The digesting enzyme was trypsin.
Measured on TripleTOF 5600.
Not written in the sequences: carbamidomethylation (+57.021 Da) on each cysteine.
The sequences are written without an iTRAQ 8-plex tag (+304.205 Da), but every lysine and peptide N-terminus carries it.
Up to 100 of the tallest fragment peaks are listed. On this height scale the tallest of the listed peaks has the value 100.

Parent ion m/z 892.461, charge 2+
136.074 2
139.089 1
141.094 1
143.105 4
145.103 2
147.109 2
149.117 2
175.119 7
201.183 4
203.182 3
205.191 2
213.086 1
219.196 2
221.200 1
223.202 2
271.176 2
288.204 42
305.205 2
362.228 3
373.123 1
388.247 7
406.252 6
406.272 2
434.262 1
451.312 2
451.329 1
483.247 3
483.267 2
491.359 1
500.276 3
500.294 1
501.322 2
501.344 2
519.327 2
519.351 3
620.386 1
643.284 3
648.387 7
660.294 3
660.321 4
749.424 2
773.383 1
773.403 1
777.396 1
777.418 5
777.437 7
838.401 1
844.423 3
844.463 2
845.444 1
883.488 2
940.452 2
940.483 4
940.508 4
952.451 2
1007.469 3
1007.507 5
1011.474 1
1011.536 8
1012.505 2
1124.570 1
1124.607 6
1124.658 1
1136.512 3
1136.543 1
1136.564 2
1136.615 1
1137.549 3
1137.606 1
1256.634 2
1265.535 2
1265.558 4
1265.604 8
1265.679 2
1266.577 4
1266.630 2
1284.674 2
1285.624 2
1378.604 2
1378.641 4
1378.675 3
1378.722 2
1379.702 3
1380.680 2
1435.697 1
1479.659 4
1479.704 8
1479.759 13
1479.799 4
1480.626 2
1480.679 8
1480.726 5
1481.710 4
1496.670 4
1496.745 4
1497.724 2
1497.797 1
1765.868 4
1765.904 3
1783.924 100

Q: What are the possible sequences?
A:
  TIEEYAICPDLR - 99%

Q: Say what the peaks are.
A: 175.119: y1; 288.204: y2; 500.276: y4; 660.321: y5; 773.403: y6; 844.423: y7; 1007.507: y8; 1136.543: y9; 1265.604: y10; 1378.675: y11; 406.252: b1; 519.351: b2; 648.387: b3; 777.437: b4; 940.483: b5; 1011.536: b6; 1124.607: b7; 1496.745: b10; 271.176: y2-NH3; 483.247: y4-NH3; 643.284: y5-NH3; 1266.630: b8-H2O; 491.359: a2; 620.386: a3; 1783.924: parent; 136.074: Imm-Y